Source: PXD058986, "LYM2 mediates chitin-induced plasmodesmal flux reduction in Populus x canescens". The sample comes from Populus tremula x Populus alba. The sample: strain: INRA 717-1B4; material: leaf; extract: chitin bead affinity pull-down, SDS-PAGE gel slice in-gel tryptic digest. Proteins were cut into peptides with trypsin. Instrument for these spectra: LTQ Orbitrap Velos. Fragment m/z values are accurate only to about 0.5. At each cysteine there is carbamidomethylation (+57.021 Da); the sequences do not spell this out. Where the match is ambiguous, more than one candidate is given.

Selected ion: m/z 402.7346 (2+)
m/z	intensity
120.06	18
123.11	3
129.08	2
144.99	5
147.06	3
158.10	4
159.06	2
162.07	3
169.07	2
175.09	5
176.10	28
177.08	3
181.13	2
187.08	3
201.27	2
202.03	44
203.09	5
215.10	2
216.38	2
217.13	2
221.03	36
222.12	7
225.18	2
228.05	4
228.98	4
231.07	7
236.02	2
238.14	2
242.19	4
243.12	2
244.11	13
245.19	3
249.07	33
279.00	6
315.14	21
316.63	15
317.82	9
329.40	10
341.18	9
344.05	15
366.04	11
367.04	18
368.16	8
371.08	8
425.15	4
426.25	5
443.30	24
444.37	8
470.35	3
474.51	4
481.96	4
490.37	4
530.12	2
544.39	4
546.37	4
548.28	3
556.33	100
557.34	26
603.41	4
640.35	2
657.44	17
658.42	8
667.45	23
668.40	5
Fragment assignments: 147.06 -> y1 +K, 244.11 -> y2 +P, 315.14 -> y3 +A, 443.30 -> y4 +Q, 556.33 -> y5 +I, 657.44 -> y6 +T, 329.40 -> y6^2, 249.07 -> b2 +FT, 490.37 -> b4 +IQ, 129.08 -> y1-18, 426.25 -> y4-17, 231.07 -> b2-18, 221.03 -> a2, 444.37 -> y4 13C, 557.34 -> y5 13C
Plausible peptides:
* FTIQAPK | low, 50%
* FTLQAPK | low, 50%
I/L variants: identical fragment masses.